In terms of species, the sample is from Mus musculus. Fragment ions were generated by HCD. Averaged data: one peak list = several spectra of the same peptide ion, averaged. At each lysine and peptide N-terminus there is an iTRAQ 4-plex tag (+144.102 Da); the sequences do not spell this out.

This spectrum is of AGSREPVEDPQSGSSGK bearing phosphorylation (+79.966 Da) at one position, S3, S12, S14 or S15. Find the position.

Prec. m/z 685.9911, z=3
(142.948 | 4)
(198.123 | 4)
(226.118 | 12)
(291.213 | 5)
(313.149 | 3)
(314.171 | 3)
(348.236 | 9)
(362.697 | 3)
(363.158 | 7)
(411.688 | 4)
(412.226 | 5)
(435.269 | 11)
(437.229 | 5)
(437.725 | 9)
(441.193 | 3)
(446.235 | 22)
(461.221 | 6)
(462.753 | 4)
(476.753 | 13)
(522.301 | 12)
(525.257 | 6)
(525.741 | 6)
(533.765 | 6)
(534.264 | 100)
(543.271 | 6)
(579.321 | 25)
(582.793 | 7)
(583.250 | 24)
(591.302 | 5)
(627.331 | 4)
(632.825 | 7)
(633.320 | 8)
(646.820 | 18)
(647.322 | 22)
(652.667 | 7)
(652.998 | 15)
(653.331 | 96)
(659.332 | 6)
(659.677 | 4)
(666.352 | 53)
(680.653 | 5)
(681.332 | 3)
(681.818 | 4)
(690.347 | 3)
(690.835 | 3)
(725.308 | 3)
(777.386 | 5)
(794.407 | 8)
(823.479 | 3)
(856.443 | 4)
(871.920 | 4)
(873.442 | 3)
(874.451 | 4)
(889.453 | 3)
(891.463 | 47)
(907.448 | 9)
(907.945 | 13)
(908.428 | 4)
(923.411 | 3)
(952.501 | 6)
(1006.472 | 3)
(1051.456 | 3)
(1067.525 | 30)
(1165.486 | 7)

With the modification on S3 there is a fit to b9^2 at 583.250, y6 at 666.352 and y8 at 891.463; with it on S12 there is not. y5 at 579.321, y6 at 666.352 and y8 at 891.463: consistent with S3, not with S14. y5 at 579.321, y6 at 666.352 and y8 at 891.463 will fit S3 but will not fit S15. So it is S3: AGS(ph)REPVEDPQSGSSGK.

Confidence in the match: 99%
Matched peaks: y1 at 291.213, y2 at 348.236, y3 at 435.269, y4 at 522.301, y5 at 579.321, y6 at 666.352, y7 at 794.407, y8 at 891.463, y8^2 at 446.235, y9 at 1006.472, b5 at 725.308, b5^2 at 363.158, b6^2 at 411.688, b7^2 at 461.221, b8^2 at 525.741, b9 at 1165.486, b9^2 at 583.250, y7-NH3 at 777.386, y8-H2O at 873.442, y8-NH3 at 874.451, y8-H2O^2 at 437.229, y8-NH3^2 at 437.725, y16-H3PO4^2 at 871.920, b5-H3PO4 at 627.331, b5-H3PO4^2 at 314.171, b6-H3PO4^2 at 362.697, b7-H3PO4^2 at 412.226, b8-H3PO4 at 952.501, b8-H3PO4^2 at 476.753, b9-H3PO4 at 1067.525, b9-H3PO4^2 at 534.264, b10-H3PO4^2 at 582.793, b11-H3PO4^2 at 646.820, b12-H3PO4^2 at 690.347, parent-H3PO4^3 at 653.331, internal PQ-CO at 198.123, internal PQ at 226.118, internal PQS at 313.149, internal PVED at 441.193, b11-H3PO4^2+i at 647.322